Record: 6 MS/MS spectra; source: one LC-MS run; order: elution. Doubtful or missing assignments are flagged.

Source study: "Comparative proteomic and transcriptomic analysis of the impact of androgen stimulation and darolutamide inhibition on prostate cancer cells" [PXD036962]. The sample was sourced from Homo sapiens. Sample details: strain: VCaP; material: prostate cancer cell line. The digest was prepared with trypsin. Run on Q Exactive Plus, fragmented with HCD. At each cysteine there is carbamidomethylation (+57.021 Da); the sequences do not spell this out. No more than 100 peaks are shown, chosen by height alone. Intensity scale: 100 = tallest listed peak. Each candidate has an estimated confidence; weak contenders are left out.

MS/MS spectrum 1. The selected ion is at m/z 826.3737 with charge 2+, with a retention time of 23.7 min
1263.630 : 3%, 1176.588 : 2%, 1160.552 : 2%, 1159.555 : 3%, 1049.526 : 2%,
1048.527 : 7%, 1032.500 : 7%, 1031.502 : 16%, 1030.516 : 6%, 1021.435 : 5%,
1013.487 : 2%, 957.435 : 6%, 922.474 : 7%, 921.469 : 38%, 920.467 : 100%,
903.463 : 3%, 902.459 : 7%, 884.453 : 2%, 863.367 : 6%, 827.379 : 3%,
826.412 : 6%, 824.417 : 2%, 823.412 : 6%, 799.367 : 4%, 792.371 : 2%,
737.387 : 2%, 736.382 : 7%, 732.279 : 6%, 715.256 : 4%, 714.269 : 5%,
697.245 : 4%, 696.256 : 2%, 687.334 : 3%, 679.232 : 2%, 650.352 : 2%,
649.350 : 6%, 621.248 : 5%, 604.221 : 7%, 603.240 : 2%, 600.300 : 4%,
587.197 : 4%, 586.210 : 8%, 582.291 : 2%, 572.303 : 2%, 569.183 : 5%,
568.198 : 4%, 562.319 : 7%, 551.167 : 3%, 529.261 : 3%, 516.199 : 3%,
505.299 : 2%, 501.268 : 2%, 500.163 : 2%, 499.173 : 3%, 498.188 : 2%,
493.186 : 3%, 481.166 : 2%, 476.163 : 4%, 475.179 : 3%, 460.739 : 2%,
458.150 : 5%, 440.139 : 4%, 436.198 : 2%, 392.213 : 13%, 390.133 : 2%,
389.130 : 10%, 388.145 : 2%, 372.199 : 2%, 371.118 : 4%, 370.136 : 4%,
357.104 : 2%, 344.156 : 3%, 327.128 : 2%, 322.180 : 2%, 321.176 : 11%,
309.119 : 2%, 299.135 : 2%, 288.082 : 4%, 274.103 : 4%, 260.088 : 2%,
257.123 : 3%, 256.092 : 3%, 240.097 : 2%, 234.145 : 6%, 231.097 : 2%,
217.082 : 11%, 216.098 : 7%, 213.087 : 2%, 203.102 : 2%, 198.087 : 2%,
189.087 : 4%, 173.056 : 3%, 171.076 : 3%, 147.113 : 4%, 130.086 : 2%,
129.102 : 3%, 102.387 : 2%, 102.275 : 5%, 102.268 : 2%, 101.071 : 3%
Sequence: TN[+0.9840]GDSQQPSSSGLASSK, 0.95
What each peak is: 101.07 (Q immonium), 129.10 (y1-H2O), 130.09 (y1-NH3), 147.11 (y1), 173.06 (internal N[+0.9840]G), 189.09 (a2), 198.09 (internal SQ-H2O), 216.10 (internal SQ), 217.08 (b2), 234.15 (y2), 256.09 (b3-H2O), 257.12 (internal QQ), 260.09 (internal GDS), 274.10 (b3), 288.08 (internal N[+0.9840]GD), 321.18 (y3), 322.18 (y3 isotope), 344.16 (internal SQQ), 371.12 (b4-H2O), 388.15 (internal GDSQ), 389.13 (b4), 390.13 (b4 isotope), 392.21 (y4), 458.15 (b5-H2O), 460.74 (y10 2+), 476.16 (b5), 505.30 (y5), 529.26 (internal PSSSGL), 562.32 (y6), 586.21 (b6-H2O), 587.20 (b6-NH3), 604.22 (b6), 649.35 (y7), 650.35 (y7 isotope), 714.27 (b7-H2O), 715.26 (b7-NH3), 732.28 (b7), 736.38 (y8), 737.39 (y8 isotope), 823.41 (y9), 824.42 (y9 isotope), 902.46 (y10-H2O), 903.46 (y10-H2O isotope), 920.47 (y10), 921.47 (y10 isotope), 922.47 (y10 2nd isotope), 1030.52 (y11-H2O), 1031.50 (y11-NH3), 1032.50 (y11-NH3 isotope), 1048.53 (y11), 1049.53 (y11 isotope), 1159.56 (y12-NH3), 1160.55 (y12-NH3 isotope), 1176.59 (y12)

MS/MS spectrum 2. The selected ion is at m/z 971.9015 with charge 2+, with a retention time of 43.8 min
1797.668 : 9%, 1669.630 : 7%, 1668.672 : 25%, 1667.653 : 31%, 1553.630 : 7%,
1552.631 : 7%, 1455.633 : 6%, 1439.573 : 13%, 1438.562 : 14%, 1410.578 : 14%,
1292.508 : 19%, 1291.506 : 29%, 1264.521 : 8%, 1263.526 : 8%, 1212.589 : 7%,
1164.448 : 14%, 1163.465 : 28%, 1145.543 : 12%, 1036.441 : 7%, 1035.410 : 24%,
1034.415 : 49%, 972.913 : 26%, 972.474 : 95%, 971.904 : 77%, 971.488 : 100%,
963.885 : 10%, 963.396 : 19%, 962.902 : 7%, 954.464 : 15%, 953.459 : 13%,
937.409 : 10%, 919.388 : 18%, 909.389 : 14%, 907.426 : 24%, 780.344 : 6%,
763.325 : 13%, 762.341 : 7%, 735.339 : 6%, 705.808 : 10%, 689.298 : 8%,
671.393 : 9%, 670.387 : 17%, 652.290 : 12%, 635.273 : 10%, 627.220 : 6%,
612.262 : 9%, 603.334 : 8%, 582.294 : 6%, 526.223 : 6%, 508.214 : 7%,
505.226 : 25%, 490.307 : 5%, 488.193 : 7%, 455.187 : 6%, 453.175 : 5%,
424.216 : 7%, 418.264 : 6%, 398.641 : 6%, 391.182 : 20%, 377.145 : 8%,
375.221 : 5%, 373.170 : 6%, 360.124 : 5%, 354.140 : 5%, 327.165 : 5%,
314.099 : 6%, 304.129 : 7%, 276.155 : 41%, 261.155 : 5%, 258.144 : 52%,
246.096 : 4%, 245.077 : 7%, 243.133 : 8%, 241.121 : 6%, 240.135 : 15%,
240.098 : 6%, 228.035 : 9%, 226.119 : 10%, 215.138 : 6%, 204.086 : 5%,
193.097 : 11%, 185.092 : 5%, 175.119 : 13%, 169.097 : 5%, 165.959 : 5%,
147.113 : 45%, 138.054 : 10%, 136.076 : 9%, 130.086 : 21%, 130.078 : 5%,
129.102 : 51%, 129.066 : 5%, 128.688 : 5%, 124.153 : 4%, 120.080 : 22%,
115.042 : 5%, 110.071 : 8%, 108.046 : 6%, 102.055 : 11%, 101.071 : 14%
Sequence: [+27.9949]-FQNDRTEDEQFNDEK, 0.85 or something unlisted, 0.15
What each peak is: 101.07 (Q immonium), 102.06 (E immonium), 120.08 (F immonium), 129.10 (y1-H2O), 130.09 (y1-NH3), 147.11 (y1), 245.08 (internal ED), 258.14 (y2-H2O), 276.16 (y2), 304.13 (b2), 373.17 (y3-H2O), 377.15 (internal FND), 391.18 (y3), 488.19 (y4-NH3), 505.23 (y4), 635.27 (y5-NH3), 652.29 (y5), 689.30 (b5), 705.81 (y11 2+), 762.34 (y6-H2O), 763.33 (y12 2+), 780.34 (y6), 909.39 (y7), 919.39 (b7), 962.90 (precursor-H2O 2+), 963.40 (precursor-NH3 2+), 971.90 (precursor 2+), 1034.42 (b8), 1035.41 (b8 isotope), 1163.47 (b9), 1263.53 (a10), 1264.52 (a10 isotope), 1291.51 (b10), 1292.51 (b10 isotope), 1438.56 (b11), 1439.57 (b11 isotope), 1552.63 (b12), 1553.63 (b12 isotope), 1667.65 (b13)

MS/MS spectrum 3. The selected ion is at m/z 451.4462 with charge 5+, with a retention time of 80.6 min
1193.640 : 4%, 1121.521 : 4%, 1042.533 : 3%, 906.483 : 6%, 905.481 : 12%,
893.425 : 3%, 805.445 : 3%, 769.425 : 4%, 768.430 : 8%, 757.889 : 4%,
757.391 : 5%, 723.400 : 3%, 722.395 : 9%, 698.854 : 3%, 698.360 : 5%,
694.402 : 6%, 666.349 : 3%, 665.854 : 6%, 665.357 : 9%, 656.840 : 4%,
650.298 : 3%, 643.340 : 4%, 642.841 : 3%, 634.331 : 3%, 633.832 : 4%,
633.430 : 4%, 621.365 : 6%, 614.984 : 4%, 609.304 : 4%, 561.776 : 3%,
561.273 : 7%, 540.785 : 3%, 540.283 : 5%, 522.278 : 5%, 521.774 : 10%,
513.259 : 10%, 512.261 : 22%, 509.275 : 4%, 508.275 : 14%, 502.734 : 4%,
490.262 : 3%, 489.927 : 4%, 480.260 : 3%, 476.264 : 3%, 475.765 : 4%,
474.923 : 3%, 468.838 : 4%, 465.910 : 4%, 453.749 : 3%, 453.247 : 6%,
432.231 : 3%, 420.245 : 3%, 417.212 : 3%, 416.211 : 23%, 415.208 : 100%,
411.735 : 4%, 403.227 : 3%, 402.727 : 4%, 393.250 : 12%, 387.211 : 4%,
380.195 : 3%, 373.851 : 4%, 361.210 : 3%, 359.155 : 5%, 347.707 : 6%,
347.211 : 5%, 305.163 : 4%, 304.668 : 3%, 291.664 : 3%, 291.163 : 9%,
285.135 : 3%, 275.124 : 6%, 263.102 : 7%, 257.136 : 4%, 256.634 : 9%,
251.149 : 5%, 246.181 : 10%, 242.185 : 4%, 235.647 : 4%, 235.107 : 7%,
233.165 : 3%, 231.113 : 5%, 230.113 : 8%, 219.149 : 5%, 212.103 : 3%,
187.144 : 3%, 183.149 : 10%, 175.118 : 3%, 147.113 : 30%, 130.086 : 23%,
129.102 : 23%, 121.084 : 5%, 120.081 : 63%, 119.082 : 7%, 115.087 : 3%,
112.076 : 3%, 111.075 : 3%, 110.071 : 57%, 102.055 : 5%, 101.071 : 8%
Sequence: QFRPPITQEIHHFLDFVK via the M+1 peak, 0.99
What each peak is: 101.07 (a1), 102.06 (E immonium), 110.07 (H immonium), 111.08 (H immonium isotope), 120.08 (F immonium), 121.08 (F immonium isotope), 129.10 (y1-H2O), 130.09 (y1-NH3), 147.11 (y1), 212.10 (internal TQ-H2O), 230.11 (internal TQ), 235.11 (internal DF-CO), 246.18 (y2), 251.15 (internal IH), 256.63 (b4-NH3 2+), 257.14 (b4-NH3 2+ isotope), 263.10 (internal DF), 275.12 (internal HH), 285.14 (internal HF), 304.67 (b5-H2O 2+), 305.16 (b5-NH3 2+), 359.16 (internal TQE), 361.21 (b6-H2O 2+), 393.25 (y3), 411.74 (b7-H2O 2+), 415.21 (b3-NH3), 416.21 (b3-NH3 isotope), 417.21 (b3-NH3 2nd isotope), 432.23 (b3), 453.25 (y7 2+), 453.75 (y7 2+ isotope), 475.77 (b8-H2O 2+), 476.26 (b8-H2O 2+ isotope), 490.26 (y4-H2O), 508.28 (y4), 509.28 (y4 isotope), 512.26 (b4-NH3), 521.77 (y8 2+), 522.28 (y8 2+ isotope), 540.28 (b9-H2O 2+), 540.79 (b9-H2O 2+ isotope), 609.30 (b5-NH3), 621.37 (y5), 633.83 (y10-H2O 2+), 634.33 (y10-H2O 2+ isotope), 642.84 (y10 2+), 643.34 (y10 2+ isotope), 665.36 (b11-H2O 2+), 665.85 (b11-H2O 2+ isotope), 698.36 (y11-NH3 2+), 722.40 (b6-NH3), 723.40 (b6-NH3 isotope), 757.39 (y12 2+), 757.89 (y12 2+ isotope), 768.43 (y6), 905.48 (y7), 906.48 (y7 isotope), 1042.53 (y8), 1193.64 (b10-NH3)

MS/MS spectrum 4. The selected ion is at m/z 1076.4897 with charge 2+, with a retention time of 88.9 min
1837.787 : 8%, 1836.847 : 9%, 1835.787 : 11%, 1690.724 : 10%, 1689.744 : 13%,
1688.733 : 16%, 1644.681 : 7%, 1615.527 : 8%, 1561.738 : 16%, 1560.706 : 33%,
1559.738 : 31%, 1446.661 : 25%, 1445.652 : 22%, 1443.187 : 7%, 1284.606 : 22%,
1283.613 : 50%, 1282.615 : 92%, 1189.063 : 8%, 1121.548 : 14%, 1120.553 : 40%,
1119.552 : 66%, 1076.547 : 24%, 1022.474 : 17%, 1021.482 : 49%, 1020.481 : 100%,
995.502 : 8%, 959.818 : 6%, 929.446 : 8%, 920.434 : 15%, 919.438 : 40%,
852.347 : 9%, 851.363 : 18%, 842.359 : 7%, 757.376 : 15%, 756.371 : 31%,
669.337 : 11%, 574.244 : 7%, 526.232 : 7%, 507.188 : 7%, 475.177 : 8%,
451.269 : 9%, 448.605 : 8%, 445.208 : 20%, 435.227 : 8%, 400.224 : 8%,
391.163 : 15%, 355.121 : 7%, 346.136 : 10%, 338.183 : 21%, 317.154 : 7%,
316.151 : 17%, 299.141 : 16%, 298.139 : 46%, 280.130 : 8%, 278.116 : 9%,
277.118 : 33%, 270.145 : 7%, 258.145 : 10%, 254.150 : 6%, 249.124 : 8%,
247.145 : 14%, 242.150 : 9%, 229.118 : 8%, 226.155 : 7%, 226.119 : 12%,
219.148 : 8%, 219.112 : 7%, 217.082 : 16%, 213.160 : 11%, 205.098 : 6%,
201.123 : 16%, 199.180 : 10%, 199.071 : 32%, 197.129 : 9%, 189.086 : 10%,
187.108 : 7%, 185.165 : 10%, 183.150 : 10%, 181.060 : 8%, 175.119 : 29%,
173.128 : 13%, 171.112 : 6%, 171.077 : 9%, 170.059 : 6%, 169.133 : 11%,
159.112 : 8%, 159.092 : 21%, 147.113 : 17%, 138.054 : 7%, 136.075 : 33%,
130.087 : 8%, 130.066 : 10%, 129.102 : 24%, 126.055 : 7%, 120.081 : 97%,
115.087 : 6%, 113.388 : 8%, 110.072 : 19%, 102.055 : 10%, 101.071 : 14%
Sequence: ESVFENYYVTYSSMIYR via the M+1 peak, 0.85 or ESVFEN[+0.9840]YYVTYSSMIYR, 0.15
What each peak is under the best match: 102.06 (a1), 120.08 (F immonium), 136.08 (Y immonium), 159.11 (internal SV-CO), 173.13 (internal VT-CO), 175.12 (y1), 187.11 (internal SV), 189.09 (a2), 199.07 (b2-H2O), 201.12 (internal VT), 217.08 (b2), 219.15 (internal VF-CO), 247.15 (internal VF), 249.12 (internal FE-CO), 277.12 (internal FE), 278.12 (internal NY), 298.14 (b3-H2O), 299.14 (b3-H2O isotope), 316.15 (b3), 317.15 (b3 isotope), 338.18 (y2), 391.16 (internal FEN), 445.21 (b4-H2O), 451.27 (y3), 574.24 (b5-H2O), 669.34 (y5), 756.37 (y6), 757.38 (y6 isotope), 851.36 (b7-H2O), 852.35 (b7-NH3), 919.44 (y7), 920.43 (y7 isotope), 1020.48 (y8), 1021.48 (y8 isotope), 1119.55 (y9), 1120.55 (y9 isotope), 1121.55 (y9 2nd isotope), 1282.62 (y10), 1283.61 (y10 isotope), 1284.61 (y10 2nd isotope), 1559.74 (y12)

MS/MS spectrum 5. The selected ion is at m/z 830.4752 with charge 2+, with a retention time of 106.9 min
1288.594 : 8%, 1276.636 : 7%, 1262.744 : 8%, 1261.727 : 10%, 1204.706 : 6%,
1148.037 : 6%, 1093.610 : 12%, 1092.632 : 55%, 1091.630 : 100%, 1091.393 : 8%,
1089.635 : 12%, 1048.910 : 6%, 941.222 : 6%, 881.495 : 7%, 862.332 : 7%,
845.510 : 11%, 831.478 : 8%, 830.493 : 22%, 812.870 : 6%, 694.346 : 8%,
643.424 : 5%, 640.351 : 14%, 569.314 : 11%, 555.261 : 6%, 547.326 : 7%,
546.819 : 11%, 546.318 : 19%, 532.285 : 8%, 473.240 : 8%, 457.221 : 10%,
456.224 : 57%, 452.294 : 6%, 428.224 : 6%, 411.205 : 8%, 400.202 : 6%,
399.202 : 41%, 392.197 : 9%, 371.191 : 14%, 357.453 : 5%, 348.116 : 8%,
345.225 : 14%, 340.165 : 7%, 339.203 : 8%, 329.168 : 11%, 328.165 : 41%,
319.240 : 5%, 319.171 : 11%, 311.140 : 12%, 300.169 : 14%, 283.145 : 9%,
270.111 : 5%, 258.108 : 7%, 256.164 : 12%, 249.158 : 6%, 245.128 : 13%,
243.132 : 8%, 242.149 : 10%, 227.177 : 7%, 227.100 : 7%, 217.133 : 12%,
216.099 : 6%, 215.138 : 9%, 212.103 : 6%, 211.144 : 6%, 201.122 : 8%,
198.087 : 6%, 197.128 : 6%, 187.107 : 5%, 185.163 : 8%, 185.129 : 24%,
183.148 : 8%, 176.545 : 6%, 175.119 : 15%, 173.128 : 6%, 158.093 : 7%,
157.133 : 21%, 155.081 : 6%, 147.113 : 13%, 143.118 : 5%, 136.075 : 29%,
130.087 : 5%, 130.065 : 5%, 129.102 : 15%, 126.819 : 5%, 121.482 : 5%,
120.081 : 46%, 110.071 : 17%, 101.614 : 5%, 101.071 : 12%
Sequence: [+27.9949]-WLAGLPLQLAHLGSR, 0.90
What each peak is: 101.07 (Q immonium), 110.07 (H immonium), 158.09 (y1-NH3), 175.12 (y1), 242.15 (internal LAG), 300.17 (a2), 319.17 (y3), 328.17 (b2), 329.17 (b2 isotope), 339.20 (internal PLQ), 399.20 (b3), 400.20 (b3 isotope), 456.22 (b4), 546.32 (y10 2+), 546.82 (y10 2+ isotope), 640.35 (y6), 881.50 (y8), 1091.63 (b10), 1092.63 (b10 isotope), 1204.71 (y11), 1261.73 (y12)

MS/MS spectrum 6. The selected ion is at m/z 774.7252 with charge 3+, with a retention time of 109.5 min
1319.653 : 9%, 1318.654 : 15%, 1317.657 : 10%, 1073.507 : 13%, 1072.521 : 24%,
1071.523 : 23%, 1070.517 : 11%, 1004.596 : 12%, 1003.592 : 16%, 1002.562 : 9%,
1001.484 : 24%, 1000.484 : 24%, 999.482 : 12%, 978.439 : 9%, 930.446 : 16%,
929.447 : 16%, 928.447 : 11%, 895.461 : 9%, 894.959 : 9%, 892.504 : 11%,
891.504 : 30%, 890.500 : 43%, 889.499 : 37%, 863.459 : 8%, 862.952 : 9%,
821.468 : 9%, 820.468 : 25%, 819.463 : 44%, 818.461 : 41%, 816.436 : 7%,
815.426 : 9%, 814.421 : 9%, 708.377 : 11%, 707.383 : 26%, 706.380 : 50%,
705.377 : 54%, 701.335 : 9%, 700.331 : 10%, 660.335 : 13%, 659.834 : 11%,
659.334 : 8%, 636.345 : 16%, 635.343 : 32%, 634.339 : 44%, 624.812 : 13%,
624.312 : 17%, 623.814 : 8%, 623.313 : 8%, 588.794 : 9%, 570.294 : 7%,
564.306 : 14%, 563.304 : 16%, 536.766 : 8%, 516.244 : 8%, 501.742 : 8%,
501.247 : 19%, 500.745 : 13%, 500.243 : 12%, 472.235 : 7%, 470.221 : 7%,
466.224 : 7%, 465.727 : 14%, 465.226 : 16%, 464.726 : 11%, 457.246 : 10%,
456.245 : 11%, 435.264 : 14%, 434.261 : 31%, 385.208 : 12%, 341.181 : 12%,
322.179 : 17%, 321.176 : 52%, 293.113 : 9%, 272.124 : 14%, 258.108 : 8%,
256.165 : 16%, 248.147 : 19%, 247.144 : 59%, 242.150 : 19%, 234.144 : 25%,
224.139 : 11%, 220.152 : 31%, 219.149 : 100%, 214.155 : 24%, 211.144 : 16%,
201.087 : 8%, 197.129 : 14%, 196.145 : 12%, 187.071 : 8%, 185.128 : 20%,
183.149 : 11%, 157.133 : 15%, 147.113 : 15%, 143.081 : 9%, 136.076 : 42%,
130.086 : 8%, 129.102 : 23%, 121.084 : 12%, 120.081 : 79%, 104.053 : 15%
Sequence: QLYEPLVM[+15.9949]QLIHW[+31.9898]FTNNK, 0.40 or something unlisted, 0.60
What each peak is: 104.05 (M immonium), 120.08 (F immonium), 121.08 (F immonium isotope), 129.10 (y1-H2O), 130.09 (y1-NH3), 136.08 (Y immonium), 147.11 (y1), 214.16 (a2), 224.14 (b2-H2O), 242.15 (b2), 516.24 (b4-H2O), 623.31 (y5), 894.96 (y14 2+), 895.46 (y14 2+ isotope), 978.44 (y7), 1073.51 (y8-H2O)